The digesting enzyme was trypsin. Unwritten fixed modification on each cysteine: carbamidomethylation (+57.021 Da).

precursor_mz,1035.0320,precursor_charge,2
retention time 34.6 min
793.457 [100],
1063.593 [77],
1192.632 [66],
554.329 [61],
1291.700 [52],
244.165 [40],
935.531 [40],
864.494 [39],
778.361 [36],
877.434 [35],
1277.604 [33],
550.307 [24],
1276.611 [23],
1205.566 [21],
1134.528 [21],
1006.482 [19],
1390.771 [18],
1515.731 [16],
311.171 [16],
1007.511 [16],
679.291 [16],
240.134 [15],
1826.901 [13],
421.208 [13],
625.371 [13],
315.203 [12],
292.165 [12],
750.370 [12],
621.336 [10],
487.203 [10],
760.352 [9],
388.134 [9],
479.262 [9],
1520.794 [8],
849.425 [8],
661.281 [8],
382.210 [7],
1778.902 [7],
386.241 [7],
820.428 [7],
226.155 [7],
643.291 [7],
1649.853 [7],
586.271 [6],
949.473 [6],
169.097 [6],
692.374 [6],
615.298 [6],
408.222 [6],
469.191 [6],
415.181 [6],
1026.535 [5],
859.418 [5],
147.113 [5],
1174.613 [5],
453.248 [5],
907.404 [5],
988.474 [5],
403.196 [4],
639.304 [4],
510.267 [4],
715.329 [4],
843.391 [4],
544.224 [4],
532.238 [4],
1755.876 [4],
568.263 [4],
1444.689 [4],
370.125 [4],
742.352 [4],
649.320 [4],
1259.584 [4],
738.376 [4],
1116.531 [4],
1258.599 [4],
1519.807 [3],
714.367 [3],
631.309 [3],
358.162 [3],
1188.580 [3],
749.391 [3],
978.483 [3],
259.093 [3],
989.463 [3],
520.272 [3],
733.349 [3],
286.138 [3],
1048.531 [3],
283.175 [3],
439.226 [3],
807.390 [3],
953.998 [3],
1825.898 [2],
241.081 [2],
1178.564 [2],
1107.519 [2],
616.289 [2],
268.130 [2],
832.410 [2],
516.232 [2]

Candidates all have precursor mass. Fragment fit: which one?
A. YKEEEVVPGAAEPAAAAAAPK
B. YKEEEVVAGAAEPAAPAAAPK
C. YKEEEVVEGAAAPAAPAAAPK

Best fit: C
Ion types: b and y; matched: 14 for A, 20 for B and 25 for C.

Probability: 99%
Peaks accounted for: y9+ = 793.457; y13+ = 1063.593; y14+ = 1192.632; y6+ = 554.329; y15+ = 1291.700; y2+ = 244.165; y11+ = 935.531; y10+ = 864.494; b6+ = 778.361; b7+ = 877.434; b12+ M+1 = 1277.604; b12+ = 1276.611; b11+ = 1205.566; b10+ = 1134.528; y16+ = 1390.771; b15+ = 1515.731; int(AAAP) = 311.171; b5+ = 679.291; int(AAP) = 240.134; b3+ = 421.208; y7+ = 625.371; y3+ = 315.203; b2+ = 292.165; a6+ = 750.370; int(EEEV) = 487.203; b6-H2O+ = 760.352; int(EEE) = 388.134; int(PAAPAA) = 479.262; b5-H2O+ = 661.281; y4+ = 386.241; y2-H2O+ = 226.155; int(AP) = 169.097; int(PAAPA) = 408.222; b7-H2O+ = 859.418; y1+ = 147.113; y14-H2O+ = 1174.613; b3-H2O+ = 403.196; b4-H2O+ = 532.238; b14+ = 1444.689; int(EEE-H2O) = 370.125; b12-NH3+ = 1259.584; b10-H2O+ = 1116.531; b12-H2O+ = 1258.599; y17+ = 1519.807; int(EEV) = 358.162; int(EE) = 259.093; int(VEG) = 286.138; b19+ = 1825.898; int(EE-H2O) = 241.081; int(VEG-H2O) = 268.130; int(KEEE) = 516.232